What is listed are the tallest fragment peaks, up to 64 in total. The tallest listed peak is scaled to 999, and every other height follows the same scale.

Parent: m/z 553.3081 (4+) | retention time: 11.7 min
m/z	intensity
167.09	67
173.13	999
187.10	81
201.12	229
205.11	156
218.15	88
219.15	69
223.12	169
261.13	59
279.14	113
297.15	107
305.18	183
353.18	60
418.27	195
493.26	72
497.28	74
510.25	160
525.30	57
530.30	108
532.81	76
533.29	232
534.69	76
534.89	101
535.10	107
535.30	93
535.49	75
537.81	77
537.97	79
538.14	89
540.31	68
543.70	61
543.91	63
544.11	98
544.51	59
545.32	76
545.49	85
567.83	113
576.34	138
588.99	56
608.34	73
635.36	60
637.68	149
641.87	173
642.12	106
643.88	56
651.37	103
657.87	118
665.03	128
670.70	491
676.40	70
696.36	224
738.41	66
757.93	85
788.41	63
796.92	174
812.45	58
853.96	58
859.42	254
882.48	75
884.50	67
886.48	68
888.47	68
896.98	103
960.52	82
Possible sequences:
- SIVFHRKKNLQYYDISAK (confident, 99%)
Chemical formula: C102H160N28O27 | Precursor error: +1.1 ppm | Matched intensity: 47% | Cleavages seen: 9 of 17 | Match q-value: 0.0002 | Protein: GTP-binding nuclear protein Ran (Ran, Q9VZ23) | Residues: 135-152 | Organism: Drosophila melanogaster | Precursor neutral mass: 2209.203 Da | Residues whose order the peaks leave open: S1-I2, H5-Q11, A17-K18
Marked peaks: 173.13 = a2, 201.12 = b2, 218.15 = y2, 305.18 = y3, 418.27 = y4, 497.28 = internal IVFH, 533.29 = y5, 637.68 = y15^3, 665.03 = b16^3, 670.70 = y16^3, 676.40 = b11^2, 696.36 = y6, 757.93 = b12^2, 859.42 = y7, 882.48 = y14^2, 888.47 = b14-NH3^2, 896.98 = b14^2

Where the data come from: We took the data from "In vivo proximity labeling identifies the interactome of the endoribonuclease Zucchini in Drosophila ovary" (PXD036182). Derived from Drosophila melanogaster. The sample: material: ovary; genotype: transgenic Zucchini-TurboID; treatment: bait: Zucchini-TurboID; extract: streptavidin-enriched biotinylated peptides. The digestion used trypsin. Precursors were fragmented using HCD; instrument: Orbitrap Eclipse.